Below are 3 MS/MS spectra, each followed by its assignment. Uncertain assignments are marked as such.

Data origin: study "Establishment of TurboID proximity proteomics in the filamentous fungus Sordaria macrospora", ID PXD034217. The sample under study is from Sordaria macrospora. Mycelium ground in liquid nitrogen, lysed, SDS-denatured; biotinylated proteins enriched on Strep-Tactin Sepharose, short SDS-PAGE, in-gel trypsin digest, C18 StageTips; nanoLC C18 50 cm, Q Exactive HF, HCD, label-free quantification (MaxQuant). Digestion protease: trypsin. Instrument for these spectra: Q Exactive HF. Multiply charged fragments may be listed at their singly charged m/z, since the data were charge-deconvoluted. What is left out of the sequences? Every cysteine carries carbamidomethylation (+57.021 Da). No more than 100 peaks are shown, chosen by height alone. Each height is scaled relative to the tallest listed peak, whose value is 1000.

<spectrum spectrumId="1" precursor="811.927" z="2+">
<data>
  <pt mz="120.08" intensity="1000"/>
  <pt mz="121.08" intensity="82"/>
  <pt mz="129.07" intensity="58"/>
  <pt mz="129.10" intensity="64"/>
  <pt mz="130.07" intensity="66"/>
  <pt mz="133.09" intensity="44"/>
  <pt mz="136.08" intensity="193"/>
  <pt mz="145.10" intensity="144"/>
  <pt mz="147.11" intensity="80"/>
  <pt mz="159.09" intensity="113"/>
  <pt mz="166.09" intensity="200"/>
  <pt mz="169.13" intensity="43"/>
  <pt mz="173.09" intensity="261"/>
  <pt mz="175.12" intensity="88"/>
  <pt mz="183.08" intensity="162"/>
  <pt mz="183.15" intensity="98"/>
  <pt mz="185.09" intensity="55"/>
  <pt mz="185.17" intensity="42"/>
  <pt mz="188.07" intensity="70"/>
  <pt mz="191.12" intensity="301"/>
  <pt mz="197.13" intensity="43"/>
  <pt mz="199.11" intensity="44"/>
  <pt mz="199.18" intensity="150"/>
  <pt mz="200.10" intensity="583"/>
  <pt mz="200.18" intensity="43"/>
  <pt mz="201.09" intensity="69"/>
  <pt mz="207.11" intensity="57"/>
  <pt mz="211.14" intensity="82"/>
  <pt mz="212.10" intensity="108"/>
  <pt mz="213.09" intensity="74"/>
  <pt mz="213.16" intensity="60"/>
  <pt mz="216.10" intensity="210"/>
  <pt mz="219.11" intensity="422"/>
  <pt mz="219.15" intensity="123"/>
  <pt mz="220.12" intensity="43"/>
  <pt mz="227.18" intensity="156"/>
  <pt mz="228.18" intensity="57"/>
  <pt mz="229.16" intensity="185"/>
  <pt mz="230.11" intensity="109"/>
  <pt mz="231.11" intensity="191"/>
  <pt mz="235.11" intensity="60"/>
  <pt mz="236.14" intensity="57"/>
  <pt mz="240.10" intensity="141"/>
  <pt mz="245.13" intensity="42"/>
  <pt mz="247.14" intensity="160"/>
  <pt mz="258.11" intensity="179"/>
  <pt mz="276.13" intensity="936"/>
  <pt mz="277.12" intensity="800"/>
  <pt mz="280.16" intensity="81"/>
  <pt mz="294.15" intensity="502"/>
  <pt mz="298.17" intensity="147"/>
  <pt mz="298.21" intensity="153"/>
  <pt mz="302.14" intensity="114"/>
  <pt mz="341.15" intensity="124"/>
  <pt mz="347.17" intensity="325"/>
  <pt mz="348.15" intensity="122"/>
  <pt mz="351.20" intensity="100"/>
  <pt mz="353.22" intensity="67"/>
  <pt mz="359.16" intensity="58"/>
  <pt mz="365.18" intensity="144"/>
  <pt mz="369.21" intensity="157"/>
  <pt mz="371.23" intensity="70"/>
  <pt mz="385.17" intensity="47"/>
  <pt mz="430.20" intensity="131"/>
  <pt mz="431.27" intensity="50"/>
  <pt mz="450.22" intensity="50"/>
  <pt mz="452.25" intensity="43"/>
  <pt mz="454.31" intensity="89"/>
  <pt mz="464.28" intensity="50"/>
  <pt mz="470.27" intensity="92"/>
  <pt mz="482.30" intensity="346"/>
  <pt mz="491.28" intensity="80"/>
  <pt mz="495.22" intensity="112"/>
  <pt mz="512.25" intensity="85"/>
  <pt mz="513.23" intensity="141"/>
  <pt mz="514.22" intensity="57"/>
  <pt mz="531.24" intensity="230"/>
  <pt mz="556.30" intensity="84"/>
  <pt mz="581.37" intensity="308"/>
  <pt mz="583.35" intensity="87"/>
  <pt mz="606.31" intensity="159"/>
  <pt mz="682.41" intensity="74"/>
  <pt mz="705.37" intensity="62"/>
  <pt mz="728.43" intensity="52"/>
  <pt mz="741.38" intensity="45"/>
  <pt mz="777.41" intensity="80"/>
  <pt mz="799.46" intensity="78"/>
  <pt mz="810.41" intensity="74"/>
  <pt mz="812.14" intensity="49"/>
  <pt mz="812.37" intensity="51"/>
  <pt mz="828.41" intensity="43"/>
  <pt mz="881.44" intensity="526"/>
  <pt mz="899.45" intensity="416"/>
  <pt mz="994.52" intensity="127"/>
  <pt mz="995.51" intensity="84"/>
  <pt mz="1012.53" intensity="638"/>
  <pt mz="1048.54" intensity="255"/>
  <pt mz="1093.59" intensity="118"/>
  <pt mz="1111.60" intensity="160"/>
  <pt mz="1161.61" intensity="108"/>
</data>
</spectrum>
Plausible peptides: {"TAEQTPLSALVFAQF": "near certain"}
Modifications: none
Molecular formula: C75H115N17O23
Matched intensity: 55%
Protein match: Aldehyde dehydrogenase (SMACR_08869, A0A8S8ZEQ2)
Ion assignments:
* 166.09 = y1
* 294.15 = y2
* 365.18 = y3
* 512.25 = y4
* 173.09 = b2
* 302.14 = b3
* 430.20 = b4
* 531.24 = b5
* 741.38 = b7
* 828.41 = b8
* 899.45 = b9
* 1012.53 = b10
* 1111.60 = b11
* 276.13 = y2-H2O
* 277.12 = y2-NH3
* 347.17 = y3-H2O
* 495.22 = y4-NH3
* 513.23 = b5-H2O
* 881.44 = b9-H2O
* 994.52 = b10-H2O
* 995.51 = b10-NH3
* 1093.59 = b11-H2O
* 145.10 = a2
* 280.16 = int PLS-H2O
* 298.17 = int PLS
* 341.15 = int EQT-H2O
* 359.16 = int EQT
* 369.21 = int PLSA
* 371.23 = int SALV
* 431.27 = int ALVF
* 482.30 = int PLSAL
* 581.37 = int PLSALV
* 120.08 = F immonium
* 121.08 = F immonium isotope

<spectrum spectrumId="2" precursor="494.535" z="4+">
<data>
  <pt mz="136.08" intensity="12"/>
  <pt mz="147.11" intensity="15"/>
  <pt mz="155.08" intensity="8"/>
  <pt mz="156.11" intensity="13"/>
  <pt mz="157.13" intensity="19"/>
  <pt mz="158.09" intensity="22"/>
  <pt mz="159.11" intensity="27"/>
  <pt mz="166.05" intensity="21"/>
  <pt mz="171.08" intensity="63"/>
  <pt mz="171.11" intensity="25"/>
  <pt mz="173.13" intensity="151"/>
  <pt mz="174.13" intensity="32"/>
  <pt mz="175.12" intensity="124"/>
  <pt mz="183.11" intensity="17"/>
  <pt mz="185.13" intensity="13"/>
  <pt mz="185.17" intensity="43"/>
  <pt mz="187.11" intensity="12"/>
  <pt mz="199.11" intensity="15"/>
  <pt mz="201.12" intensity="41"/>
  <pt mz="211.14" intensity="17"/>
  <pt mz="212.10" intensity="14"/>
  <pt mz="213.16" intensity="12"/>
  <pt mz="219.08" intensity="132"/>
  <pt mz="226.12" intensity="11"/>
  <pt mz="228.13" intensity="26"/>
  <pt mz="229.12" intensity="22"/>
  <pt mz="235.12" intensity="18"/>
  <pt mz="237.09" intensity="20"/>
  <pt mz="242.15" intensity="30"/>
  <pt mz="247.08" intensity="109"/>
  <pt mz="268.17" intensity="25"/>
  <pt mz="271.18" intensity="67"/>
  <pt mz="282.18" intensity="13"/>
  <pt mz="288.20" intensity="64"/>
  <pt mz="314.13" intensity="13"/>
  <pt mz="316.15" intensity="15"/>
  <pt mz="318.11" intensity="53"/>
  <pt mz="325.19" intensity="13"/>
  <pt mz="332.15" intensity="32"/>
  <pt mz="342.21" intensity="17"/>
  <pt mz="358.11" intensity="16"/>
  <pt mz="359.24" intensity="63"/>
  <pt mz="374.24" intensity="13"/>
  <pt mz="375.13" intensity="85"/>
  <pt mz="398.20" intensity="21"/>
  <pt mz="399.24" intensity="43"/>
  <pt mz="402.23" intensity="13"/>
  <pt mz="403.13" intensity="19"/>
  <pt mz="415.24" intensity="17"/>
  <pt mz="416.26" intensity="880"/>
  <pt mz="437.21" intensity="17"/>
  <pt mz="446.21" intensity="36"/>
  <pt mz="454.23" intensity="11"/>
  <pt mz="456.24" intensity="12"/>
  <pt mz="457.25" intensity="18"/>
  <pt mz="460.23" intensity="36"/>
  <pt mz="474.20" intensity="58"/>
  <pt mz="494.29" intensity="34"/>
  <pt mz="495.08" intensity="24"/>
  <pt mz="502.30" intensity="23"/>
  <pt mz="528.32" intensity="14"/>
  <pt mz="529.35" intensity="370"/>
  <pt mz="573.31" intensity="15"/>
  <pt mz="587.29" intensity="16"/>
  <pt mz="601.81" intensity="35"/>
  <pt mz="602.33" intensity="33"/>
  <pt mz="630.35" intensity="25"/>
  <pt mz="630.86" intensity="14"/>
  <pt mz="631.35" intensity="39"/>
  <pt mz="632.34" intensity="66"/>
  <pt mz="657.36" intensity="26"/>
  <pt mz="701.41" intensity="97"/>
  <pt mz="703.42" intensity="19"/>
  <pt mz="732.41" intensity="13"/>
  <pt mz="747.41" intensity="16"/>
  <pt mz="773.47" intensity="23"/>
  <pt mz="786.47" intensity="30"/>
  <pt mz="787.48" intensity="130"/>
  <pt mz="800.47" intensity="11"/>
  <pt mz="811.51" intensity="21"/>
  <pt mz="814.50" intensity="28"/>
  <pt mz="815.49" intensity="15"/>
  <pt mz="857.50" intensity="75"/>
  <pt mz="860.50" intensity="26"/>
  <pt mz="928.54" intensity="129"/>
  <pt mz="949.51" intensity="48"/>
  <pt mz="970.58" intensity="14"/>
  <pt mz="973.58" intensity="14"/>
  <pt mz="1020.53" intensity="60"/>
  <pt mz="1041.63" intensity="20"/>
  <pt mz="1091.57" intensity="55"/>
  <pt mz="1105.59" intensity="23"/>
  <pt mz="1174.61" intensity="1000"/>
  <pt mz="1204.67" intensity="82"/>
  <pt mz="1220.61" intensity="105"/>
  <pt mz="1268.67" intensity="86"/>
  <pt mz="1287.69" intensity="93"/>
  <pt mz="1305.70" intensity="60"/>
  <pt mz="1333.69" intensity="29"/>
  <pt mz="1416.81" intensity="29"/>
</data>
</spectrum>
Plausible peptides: {"DMAGVLKPHAAT(+27.99)LLIGAIR": "likely"}
Ion assignments:
* 175.12 = y1
* 288.20 = y2
* 359.24 = y3
* 416.26 = y4
* 529.35 = y5
* 247.08 = b2
* 318.11 = b3
* 375.13 = b4
* 474.20 = b5
* 587.29 = b6
* 949.51 = b9
* 1020.53 = b10
* 1091.57 = b11
* 1220.61 = b12
* 1333.69 = b13
* 158.09 = y1-NH3
* 271.18 = y2-NH3
* 342.21 = y3-NH3
* 399.24 = y4-NH3
* 398.20 = b8-NH3 2+
* 601.81 = b12-H2O 2+
* 219.08 = a2
* 446.21 = a5
* 1305.70 = a13
* 157.13 = int AI-CO
* 171.11 = int IG
* 185.13 = int AI
* 185.17 = int VL-CO
* 213.16 = int VL
* 228.13 = int AGV
* 235.12 = int PH
* 242.15 = int IGA

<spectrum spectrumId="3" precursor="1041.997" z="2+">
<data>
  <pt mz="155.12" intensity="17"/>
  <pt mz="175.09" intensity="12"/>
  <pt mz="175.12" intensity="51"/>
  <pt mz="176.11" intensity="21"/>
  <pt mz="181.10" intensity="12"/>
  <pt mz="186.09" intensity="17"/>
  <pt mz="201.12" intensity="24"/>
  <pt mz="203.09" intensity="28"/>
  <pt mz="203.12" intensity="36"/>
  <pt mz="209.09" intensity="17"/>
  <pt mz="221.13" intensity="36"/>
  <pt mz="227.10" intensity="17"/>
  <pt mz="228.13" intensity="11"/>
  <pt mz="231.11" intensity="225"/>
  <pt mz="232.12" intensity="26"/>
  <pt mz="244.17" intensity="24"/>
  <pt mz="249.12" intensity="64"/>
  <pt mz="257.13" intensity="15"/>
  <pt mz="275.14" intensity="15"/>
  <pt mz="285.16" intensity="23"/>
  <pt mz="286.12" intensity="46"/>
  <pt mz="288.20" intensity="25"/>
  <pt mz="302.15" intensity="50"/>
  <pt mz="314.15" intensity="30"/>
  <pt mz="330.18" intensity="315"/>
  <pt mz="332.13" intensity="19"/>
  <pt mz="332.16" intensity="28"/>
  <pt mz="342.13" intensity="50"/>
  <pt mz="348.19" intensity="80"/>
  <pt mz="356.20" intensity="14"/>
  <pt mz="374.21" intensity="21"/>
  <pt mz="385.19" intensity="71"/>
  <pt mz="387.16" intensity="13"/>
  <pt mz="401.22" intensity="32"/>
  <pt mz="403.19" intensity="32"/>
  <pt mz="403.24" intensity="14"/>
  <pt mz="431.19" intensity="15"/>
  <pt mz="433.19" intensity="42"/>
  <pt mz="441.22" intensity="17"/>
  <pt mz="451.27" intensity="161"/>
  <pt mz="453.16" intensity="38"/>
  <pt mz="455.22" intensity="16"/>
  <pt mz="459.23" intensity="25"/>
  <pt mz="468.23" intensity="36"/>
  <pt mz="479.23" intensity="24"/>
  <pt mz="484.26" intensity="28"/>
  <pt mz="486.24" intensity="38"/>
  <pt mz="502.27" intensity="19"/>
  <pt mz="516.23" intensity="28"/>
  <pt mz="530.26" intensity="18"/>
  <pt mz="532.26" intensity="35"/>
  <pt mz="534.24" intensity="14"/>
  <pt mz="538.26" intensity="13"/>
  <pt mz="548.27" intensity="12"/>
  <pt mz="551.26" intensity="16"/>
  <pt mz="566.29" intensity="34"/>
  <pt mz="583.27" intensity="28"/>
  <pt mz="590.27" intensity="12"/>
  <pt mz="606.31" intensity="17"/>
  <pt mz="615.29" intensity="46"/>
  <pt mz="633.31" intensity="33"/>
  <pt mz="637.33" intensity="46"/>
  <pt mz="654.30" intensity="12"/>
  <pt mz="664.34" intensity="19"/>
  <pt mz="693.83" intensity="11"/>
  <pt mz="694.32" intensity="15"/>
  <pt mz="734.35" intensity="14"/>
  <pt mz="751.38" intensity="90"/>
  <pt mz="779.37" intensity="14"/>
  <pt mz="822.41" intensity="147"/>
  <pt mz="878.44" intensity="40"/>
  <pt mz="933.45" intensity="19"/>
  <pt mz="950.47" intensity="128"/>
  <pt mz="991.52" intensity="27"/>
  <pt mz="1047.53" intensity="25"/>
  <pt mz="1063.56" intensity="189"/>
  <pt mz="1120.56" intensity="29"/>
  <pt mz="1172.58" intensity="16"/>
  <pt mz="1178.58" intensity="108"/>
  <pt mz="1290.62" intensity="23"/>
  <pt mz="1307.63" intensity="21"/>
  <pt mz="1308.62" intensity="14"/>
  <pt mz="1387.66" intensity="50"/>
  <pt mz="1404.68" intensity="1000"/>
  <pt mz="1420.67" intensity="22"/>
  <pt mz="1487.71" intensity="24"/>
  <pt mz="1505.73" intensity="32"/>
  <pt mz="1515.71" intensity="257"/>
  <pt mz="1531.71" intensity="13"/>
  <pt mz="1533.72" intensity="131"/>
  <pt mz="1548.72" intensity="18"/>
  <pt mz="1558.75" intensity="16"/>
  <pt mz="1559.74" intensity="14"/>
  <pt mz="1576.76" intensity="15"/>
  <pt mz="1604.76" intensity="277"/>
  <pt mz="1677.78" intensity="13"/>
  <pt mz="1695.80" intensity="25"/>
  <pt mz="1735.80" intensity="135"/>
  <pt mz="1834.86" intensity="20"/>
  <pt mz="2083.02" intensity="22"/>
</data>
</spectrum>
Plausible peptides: {"FTVMAT(+27.99)PEDLQANADYIR": "very likely"}
Modifications: formylation on T6
Molecular formula: C91H139N23O31S
Matched intensity: 76%
Protein match: Biotin carboxylase (SMACR_09567, A0A8S8ZG96)
Ion assignments:
* 175.12 = y1
* 288.20 = y2
* 451.27 = y3
* 566.29 = y4
* 637.33 = y5
* 751.38 = y6
* 822.41 = y7
* 950.47 = y8
* 1063.56 = y9
* 1178.58 = y10
* 1307.63 = y11
* 1404.68 = y12
* 1533.72 = y13
* 1604.76 = y14
* 1735.80 = y15
* 1834.86 = y16
* 249.12 = b2
* 348.19 = b3
* 479.23 = b4
* 734.35 = y6-NH3
* 933.45 = y8-NH3
* 1387.66 = y12-NH3
* 693.83 = y12-H2O 2+
* 694.32 = y12-NH3 2+
* 1515.71 = y13-H2O
* 231.11 = b2-H2O
* 330.18 = b3-H2O
* 532.26 = b5-H2O
* 221.13 = a2
* 175.09 = int MA-CO
* 186.09 = int AN
* 201.12 = int TV
* 203.09 = int MA
* 209.09 = int T(+27.99)P-H2O
* 227.10 = int T(+27.99)P
* 302.15 = int VMA
* 314.15 = int TVM-H2O
* 332.13 = int MAT(+27.99)
* 332.16 = int TVM
* 342.13 = int PED
* 455.22 = int PEDL
* 583.27 = int PEDLQ
* 232.12 = b2-H2O isotope